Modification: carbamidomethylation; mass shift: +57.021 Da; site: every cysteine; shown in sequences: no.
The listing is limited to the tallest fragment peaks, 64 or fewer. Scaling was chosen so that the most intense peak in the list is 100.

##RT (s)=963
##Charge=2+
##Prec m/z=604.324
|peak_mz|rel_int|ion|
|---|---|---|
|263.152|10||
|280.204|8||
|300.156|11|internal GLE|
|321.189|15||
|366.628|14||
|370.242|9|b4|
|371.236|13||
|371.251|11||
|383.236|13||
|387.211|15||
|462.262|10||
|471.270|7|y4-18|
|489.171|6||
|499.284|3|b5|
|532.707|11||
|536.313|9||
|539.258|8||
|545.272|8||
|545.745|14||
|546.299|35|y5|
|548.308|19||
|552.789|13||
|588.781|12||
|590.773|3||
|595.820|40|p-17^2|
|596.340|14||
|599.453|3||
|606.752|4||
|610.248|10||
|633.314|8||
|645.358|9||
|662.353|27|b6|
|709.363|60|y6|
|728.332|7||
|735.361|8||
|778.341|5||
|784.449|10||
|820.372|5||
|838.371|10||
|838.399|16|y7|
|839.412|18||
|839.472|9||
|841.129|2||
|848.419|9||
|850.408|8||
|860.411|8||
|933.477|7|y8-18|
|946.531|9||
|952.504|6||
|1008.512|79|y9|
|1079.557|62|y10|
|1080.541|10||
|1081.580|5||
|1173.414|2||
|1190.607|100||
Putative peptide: KAGLEYGQVSR [very high, 99%]
Intensity explained: 42%; Backbone bonds with an ion: 5 of 10; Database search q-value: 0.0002; Species: Caulobacter vibrioides; Neutral mass: 1206.633 Da

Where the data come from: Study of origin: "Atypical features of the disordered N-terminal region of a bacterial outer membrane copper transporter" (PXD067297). The biological material was derived from Caulobacter vibrioides NA1000. Sample details: strain: NA1000; medium: PYE. Digestion: trypsin. The data come from timsTOF Pro.